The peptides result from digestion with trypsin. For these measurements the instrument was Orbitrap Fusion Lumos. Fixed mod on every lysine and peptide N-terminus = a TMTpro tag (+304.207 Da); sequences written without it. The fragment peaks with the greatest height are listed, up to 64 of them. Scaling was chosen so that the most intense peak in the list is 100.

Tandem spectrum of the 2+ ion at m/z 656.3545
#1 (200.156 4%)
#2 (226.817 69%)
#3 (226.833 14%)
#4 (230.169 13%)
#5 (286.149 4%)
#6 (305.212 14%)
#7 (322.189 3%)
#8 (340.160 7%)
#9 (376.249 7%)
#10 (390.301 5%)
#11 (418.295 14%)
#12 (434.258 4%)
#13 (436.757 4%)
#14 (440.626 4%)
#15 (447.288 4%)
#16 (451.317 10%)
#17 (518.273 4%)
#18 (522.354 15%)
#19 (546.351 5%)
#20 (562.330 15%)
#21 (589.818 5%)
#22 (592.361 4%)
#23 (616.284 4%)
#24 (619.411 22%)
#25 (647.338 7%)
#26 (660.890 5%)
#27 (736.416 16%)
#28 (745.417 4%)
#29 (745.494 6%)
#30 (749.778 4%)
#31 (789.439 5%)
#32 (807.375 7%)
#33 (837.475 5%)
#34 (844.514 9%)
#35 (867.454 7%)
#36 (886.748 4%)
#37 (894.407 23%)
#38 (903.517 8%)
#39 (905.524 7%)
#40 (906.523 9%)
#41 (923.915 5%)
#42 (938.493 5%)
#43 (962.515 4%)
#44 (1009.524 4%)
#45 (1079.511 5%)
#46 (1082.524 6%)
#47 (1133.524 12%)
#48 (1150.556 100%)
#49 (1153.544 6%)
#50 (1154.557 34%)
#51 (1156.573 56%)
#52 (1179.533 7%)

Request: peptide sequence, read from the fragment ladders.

The 2+ precursor ion, m/z 656.3545, has neutral mass 1310.694 Da.

b series, N-terminal residue first, counted from a proton (1.007):
b1 418.295: +417.288 = L/I with the terminal +304.21
b3 592.361: +174.066 = maybe A + C, or S + S; order not shown
b5 736.416: +144.055 = maybe G + S; order not shown
b6 867.454: +131.038 = M
b7 938.493: +71.039 = A
b8 1009.524: +71.031 = A
Taking water and the last b ion from MH+ leaves 284.17 = maybe Q + R; order not shown

The steps fix L[gap 174.066][gap 144.055]MAA[gap 284.17], where a mass stands for residues that they leave open. L is written for L/I.

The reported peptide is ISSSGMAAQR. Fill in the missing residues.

- SS: calculated 174.064, observed 174.066
- SG: calculated 144.053, observed 144.055
- QR: calculated 284.160, observed 284.17
Its calculated mass is 1310.694 Da, and the precursor gives 1310.694.

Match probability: 0.99
Peak labels:
286.149,y2-NH3
305.212,intact tag
390.301,a1
418.295,b1
592.361,b3
616.284,y6-NH3
736.416,b5
807.375,y8
867.454,b6
894.407,y9
938.493,b7
1009.524,b8